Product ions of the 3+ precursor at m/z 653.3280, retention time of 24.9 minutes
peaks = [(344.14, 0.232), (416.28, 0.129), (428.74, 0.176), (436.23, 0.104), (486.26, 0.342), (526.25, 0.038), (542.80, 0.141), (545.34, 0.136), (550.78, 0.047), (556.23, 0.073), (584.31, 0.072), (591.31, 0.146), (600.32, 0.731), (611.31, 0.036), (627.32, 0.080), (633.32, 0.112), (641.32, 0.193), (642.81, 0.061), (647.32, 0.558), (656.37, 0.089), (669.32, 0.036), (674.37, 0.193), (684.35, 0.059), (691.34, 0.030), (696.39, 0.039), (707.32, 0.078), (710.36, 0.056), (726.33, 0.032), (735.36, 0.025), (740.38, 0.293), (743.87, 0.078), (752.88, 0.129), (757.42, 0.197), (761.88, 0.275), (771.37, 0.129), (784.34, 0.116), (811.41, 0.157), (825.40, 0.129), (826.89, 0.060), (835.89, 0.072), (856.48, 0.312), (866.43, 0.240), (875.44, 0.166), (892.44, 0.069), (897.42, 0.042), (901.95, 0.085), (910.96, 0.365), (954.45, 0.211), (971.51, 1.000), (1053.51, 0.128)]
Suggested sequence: HAQVPEEARELEKELR, carrying an aluminium ion in place of three protons (+23.958 Da) at an undetermined site
Probability: 90%
Could also be: none in contention
Measured neutral mass: 1956.962 Da
Interpreted peaks:
| m/z | ion |
|---|---|
| 545.34 | y(4)+ |
| 674.37 | y(5)+ |
| 584.31 | y(9)++ |
| 761.88 | y(12)++ |
| 811.41 | y(13)++ |
| 875.44 | y(14)++ |
| 910.96 | y(15)++ |
| 436.23 | b(4)+ |
| 707.32 | b(12)++ |
| 771.37 | b(13)++ |
| 835.89 | b(14)++ |
| 892.44 | b(15)++ |
| 656.37 | y(5)-H2O+ |
| 752.88 | y(12)-H2O++ |
| 866.43 | y(14)-H2O++ |
| 901.95 | y(15)-H2O++ |
| 826.89 | b(14)-H2O++ |
| 647.32 | precursor-H2O+++ |

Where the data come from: Organism: Arabidopsis thaliana. Sample details: material: rosette leaf, StrepTactin affinity eluate. Proteins were proteolysed with trypsin. Acquisition instrument: Q Exactive.